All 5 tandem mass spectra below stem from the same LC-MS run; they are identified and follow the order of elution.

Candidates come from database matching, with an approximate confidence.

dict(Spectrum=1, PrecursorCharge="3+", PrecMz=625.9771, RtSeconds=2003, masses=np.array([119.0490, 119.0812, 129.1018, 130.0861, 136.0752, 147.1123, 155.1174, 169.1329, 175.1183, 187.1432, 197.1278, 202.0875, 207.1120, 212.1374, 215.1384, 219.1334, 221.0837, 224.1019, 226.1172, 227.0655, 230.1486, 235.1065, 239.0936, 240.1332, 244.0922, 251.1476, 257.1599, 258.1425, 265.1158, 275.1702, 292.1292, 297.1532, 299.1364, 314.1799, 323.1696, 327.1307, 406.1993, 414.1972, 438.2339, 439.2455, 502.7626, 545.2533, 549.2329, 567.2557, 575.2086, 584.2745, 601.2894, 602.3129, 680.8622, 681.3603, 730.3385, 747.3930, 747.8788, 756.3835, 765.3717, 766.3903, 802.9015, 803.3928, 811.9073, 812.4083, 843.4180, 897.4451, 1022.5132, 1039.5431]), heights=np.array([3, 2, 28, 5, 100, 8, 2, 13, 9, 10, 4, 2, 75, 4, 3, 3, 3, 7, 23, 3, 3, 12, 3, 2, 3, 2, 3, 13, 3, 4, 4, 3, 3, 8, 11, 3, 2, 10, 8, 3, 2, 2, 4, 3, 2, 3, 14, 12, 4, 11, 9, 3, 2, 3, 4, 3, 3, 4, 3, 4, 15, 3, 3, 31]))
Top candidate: AYEDQTKPVLEYYQK isolated at M+1
Chance of being right: 0.90
Elemental formula: C86H127N19O28
Monoisotopic mass: 1873.9098 Da
Source protein: GTP:AMP phosphotransferase AK3, mitochondrial (AK3, Q9UIJ7)
Location: 175-189
Peak labels: 129.1018 (y1-H2O); 130.0861 (y1-NH3); 136.0752 (Y immonium); 147.1123 (y1); 169.1329 (internal PV-CO); 197.1278 (internal PV); 207.1120 (a2); 212.1374 (internal TK-H2O); 230.1486 (internal TK); 235.1065 (b2); 244.0922 (internal DQ); 257.1599 (y2-H2O); 258.1425 (y2-NH3); 275.1702 (y2); 292.1292 (internal YQ); 299.1364 (internal YY-CO); 327.1307 (internal YY); 438.2339 (y3); 584.2745 (y4-NH3); 601.2894 (y4); 602.3129 (internal PVLEY); 730.3385 (y5); 747.8788 (y12-NH3^2+); 756.3835 (y12^2+); 811.9073 (y13-H2O^2+); 812.4083 (y13-H2O^2+ isotope); 843.4180 (y6); 1022.5132 (y8-NH3); 1039.5431 (y8)

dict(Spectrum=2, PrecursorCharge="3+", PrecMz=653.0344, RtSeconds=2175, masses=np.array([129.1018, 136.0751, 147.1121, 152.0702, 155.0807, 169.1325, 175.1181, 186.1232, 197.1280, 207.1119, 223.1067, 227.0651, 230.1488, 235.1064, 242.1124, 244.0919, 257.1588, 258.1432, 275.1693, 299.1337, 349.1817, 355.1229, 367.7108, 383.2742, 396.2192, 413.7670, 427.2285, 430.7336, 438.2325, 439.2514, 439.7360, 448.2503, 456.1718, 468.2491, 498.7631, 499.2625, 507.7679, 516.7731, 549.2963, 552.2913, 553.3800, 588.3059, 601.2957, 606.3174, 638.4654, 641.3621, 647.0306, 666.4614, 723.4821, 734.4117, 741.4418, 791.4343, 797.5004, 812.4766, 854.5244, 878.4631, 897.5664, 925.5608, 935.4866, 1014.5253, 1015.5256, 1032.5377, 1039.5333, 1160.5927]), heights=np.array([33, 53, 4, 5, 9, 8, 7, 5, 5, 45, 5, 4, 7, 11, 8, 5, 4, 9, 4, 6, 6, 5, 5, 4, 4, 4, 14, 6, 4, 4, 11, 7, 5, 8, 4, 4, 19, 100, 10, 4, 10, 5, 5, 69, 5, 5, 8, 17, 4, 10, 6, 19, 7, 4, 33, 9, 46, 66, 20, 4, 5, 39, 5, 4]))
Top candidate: LLRAVIMGAPGSGKGTVSSR
Chance of being right: 0.99
Elemental formula: C83H149N27O25S
Monoisotopic mass: 1956.0939 Da
Precursor error: -6.4 ppm
Source protein: GTP:AMP phosphotransferase AK3, mitochondrial (AK3, Q9UIJ7)
Location: 7-26
Peak labels: 155.0807 (internal PG); 175.1181 (y1); 186.1232 (internal GK); 242.1124 (internal PGS); 258.1432 (internal GTV); 299.1337 (internal PGSG); 349.1817 (y3); 367.7108 (y7^2+); 383.2742 (b3); 396.2192 (y8^2+); 427.2285 (internal PGSGK); 430.7336 (y9-H2O^2+); 439.7360 (y9^2+); 448.2503 (y4); 468.2491 (y10^2+); 507.7679 (y11-H2O^2+); 516.7731 (y11^2+); 549.2963 (y5); 552.2913 (y12^2+); 553.3800 (b5); 588.3059 (y6-H2O); 606.3174 (y6); 638.4654 (a6); 647.0306 (prec-H2O^3+); 666.4614 (b6); 734.4117 (y7); 791.4343 (y8); 797.5004 (b7); 854.5244 (b8); 878.4631 (y9); 897.5664 (a9); 925.5608 (b9); 935.4866 (y10); 1014.5253 (y11-H2O); 1032.5377 (y11); 1160.5927 (y13)

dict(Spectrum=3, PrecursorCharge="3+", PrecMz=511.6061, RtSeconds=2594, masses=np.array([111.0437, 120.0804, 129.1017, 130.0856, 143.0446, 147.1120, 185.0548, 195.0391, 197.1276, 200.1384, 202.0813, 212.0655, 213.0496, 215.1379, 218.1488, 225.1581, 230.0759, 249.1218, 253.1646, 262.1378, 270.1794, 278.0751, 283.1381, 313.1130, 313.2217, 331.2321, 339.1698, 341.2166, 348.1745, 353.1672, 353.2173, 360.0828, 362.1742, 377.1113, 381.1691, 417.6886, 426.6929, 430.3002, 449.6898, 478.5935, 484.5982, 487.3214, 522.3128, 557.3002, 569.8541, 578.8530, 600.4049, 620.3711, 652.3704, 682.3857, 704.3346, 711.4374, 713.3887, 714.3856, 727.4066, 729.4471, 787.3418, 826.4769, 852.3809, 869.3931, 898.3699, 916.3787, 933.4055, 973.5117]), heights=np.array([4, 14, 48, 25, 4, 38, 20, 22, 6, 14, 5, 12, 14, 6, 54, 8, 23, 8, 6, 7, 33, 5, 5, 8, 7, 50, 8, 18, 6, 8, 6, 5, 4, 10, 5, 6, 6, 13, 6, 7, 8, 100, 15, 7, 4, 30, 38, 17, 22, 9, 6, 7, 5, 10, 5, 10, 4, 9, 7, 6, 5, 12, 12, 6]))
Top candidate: DNM(ox)LRGTEIGVLAK
Chance of being right: 0.99
Elemental formula: C64H113N19O22S
Monoisotopic mass: 1531.8028 Da
Precursor error: -4.1 ppm
Source protein: GTP:AMP phosphotransferase AK3, mitochondrial (AK3, Q9UIJ7)
Location: 44-57
Peak labels: 129.1017 (y1-H2O); 130.0856 (y1-NH3); 147.1120 (y1); 200.1384 (y2-H2O); 202.0813 (a2); 212.0655 (b2-H2O); 213.0496 (b2-NH3); 218.1488 (y2); 230.0759 (b2); 270.1794 (internal IGV); 313.1130 (b3-CH4SO); 313.2217 (y3-H2O); 331.2321 (y3); 341.2166 (internal GVLA); 360.0828 (b3-NH3); 377.1113 (b3); 430.3002 (y4); 487.3214 (y5); 522.3128 (y10^2+); 578.8530 (y11^2+); 600.4049 (y6); 620.3711 (y12-CH4SO^2+); 652.3704 (y12^2+); 711.4374 (y7-H2O); 729.4471 (y7); 787.3418 (b7-NH3); 916.3787 (b8-NH3); 933.4055 (b8)

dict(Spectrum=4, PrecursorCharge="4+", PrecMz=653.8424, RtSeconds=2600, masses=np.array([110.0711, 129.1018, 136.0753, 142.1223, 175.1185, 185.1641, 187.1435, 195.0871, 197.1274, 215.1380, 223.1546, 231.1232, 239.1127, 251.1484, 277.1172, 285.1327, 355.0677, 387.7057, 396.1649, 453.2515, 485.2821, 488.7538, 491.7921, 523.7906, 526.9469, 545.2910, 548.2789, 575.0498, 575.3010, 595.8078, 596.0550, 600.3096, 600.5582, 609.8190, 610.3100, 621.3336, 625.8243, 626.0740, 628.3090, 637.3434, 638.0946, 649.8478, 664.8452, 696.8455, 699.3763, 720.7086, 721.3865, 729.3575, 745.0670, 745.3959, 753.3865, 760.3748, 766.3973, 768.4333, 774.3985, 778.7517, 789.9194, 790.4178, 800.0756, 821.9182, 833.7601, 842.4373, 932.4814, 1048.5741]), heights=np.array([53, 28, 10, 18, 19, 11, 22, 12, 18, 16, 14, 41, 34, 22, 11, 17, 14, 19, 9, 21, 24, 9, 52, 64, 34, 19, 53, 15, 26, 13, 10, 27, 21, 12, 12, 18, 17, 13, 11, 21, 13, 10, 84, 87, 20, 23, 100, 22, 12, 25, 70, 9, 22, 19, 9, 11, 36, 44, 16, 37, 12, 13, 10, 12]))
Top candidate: ITTHFELKHLSSGDLLRDNM(ox)LR
Chance of being right: 0.99
Elemental formula: C113H186N34O35S
Monoisotopic mass: 2611.3541 Da
Precursor error: -5.2 ppm
Source protein: GTP:AMP phosphotransferase AK3, mitochondrial (AK3, Q9UIJ7)
Location: 27-48
Peak labels: 110.0711 (H immonium); 175.1185 (y1); 187.1435 (a2); 197.1274 (b2-H2O); 215.1380 (b2); 485.2821 (y4-CH4SO); 491.7921 (y8-CH4SO^2+); 523.7906 (y8^2+); 545.2910 (b9-H2O^2+); 548.2789 (y14^3+); 575.0498 (y19^4+); 575.3010 (y19^4+ isotope); 600.3096 (b5); 609.8190 (y10^2+); 664.8452 (y12-CH4SO^2+); 696.8455 (y12^2+); 720.7086 (y18^3+); 721.3865 (y13-CH4SO^2+); 729.3575 (b6); 753.3865 (y13^2+); 766.3973 (y19^3+); 789.9194 (y14-CH4SO^2+); 790.4178 (y14-CH4SO^2+ isotope); 800.0756 (y20^3+); 821.9182 (y14^2+); 833.7601 (y21^3+); 842.4373 (b7)

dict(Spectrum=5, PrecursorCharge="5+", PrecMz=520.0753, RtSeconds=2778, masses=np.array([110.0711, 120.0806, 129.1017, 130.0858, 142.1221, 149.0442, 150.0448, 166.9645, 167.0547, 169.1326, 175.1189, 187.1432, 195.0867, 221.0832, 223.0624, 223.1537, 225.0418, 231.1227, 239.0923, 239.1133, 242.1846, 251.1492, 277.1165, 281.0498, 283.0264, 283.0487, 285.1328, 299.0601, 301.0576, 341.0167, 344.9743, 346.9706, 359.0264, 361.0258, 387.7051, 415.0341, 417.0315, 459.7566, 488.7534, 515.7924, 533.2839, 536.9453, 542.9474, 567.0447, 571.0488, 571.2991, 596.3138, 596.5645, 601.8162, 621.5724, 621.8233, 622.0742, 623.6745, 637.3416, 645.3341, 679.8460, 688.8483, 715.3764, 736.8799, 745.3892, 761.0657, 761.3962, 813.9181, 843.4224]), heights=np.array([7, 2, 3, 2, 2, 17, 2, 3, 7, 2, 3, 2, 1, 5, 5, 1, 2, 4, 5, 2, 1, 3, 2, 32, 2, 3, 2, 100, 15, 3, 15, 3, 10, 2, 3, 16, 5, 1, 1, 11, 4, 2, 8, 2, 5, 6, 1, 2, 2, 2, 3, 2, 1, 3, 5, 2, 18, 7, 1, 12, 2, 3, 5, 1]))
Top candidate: ITTHFELKHLSSGDLLRDNMLR
Chance of being right: 0.90
Elemental formula: C113H186N34O34S
Monoisotopic mass: 2595.3591 Da
Precursor error: -7.3 ppm
Source protein: GTP:AMP phosphotransferase AK3, mitochondrial (AK3, Q9UIJ7)
Location: 27-48
Peak labels: 110.0711 (H immonium); 120.0806 (F immonium); 175.1189 (y1); 187.1432 (a2); 515.7924 (y8^2+); 533.2839 (y4); 542.9474 (y14^3+); 601.8162 (y10^2+); 645.3341 (y11^2+); 679.8460 (y12-H2O^2+); 688.8483 (y12^2+); 715.3764 (y18^3+); 736.8799 (y13-NH3^2+); 745.3892 (y13^2+); 761.0657 (y19^3+); 761.3962 (y19^3+ isotope); 813.9181 (y14^2+)

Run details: This sample is of Homo sapiens origin. Proteolytic enzyme: trypsin. Dissociation method: HCD.